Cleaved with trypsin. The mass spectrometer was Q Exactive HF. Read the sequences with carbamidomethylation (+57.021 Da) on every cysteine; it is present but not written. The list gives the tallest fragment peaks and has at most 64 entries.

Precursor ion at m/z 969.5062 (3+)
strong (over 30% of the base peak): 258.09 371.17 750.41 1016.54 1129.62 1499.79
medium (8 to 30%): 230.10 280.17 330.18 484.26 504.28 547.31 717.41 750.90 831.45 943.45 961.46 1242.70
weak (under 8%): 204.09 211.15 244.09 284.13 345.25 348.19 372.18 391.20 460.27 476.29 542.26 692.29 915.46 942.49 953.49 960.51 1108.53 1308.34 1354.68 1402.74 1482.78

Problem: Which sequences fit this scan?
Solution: {"GLYGINEDVFLSVPCILGQNGISDVVK": "high, 99%"}

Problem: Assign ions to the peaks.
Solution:
- 230.10: internal PC-28
- 244.09: internal NE
- 258.09: internal PC
- 330.18: internal FLS-18
- 345.25: y3
- 348.19: internal FLS
- 371.17: internal PCI
- 391.20: b4
- 460.27: y4
- 476.29: a5
- 484.26: internal PCIL
- 504.28: b5
- 547.31: y5
- 717.41: y7
- 750.41: y14^2
- 831.45: y8
- 942.49: y9-17
- 943.45: b9-18
- 961.46: b9
- 1016.54: y10
- 1108.53: b10
- 1129.62: y11
- 1242.70: y12
- 1402.74: y13
- 1482.78: y14-17
- 1499.79: y14

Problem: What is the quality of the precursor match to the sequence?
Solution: Theoretical m/z 969.5038; mass error +2.5 ppm.

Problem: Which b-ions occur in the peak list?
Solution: b4, b5, b9 and b10.

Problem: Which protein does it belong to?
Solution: L-lactate dehydrogenase A chain (Ldha, P06151), residues 279 to 305.

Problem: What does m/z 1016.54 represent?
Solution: Peak m/z 1016.54 -> y10: the last 10 residues (GQNGISDVVK), charge 1+.